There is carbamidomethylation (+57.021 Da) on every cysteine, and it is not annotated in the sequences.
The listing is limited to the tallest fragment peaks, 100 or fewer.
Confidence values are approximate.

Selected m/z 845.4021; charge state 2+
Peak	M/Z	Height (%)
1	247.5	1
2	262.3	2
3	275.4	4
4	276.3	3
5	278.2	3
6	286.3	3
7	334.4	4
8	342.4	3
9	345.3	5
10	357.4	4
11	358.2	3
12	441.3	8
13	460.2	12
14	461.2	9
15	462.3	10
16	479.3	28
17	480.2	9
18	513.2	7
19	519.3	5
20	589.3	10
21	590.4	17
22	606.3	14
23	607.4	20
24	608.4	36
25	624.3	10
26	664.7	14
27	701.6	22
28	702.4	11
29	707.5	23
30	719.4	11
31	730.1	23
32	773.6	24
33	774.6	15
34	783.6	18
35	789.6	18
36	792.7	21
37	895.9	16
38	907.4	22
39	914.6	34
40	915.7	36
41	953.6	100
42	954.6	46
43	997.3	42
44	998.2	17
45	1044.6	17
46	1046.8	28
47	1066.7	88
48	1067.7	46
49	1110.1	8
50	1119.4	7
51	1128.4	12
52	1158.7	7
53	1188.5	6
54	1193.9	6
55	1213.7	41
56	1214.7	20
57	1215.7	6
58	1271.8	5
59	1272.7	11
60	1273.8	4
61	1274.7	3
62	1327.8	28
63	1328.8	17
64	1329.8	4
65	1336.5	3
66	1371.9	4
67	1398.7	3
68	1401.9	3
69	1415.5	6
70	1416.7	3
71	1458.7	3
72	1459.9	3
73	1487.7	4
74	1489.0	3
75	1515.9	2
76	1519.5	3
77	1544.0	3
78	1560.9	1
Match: SGSMNFIDMVEGFKK, probability 99%
Modifications: none; Chemical formula: C74H116N18O23S2; Mass error: -0.3 ppm; Share of listed intensity explained: 57%; Backbone bonds with an ion: 10 of 14; Precursor neutral mass: 1688.790 Da
Peaks accounted for: 275.4 y2, 479.3 y4, 608.4 y5, 707.5 y6, 953.6 y8, 1066.7 y9, 1213.7 y10, 1327.8 y11, 664.7 y11++, 1458.7 y12, 730.1 y12++, 773.6 y13++, 624.3 b6, 462.3 y4-NH3, 590.4 y5-H2O, 345.3 b4-H2O, 460.2 b5-NH3, 606.3 b6-H2O, 719.4 b7-H2O, 1398.7 b13-NH3, 607.4 b6-NH3 or y10++, 480.2 y4 isotope, 954.6 y8 isotope, 1067.7 y9 isotope, 1214.7 y10 isotope, 1328.8 y11 isotope

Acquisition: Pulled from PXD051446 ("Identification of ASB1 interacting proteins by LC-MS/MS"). The biological material was derived from Mus musculus. Proteins interacting with ASB1 (ankyrin repeat and SOCS box-containing 1) in mouse testes were identified by immunoprecipitation with an anti-ASB1 antibody followed by LC-MS/MS and label-free quantification. Two independent IP repeats were analysed. The sample: material: testis; treatment: anti-ASB1 immunoprecipitation; extract: immunoprecipitate, in-gel tryptic digest. The digest was prepared with trypsin. The measurements were made on LTQ Orbitrap Velos. Expect fragment mass errors of up to 0.5 m/z.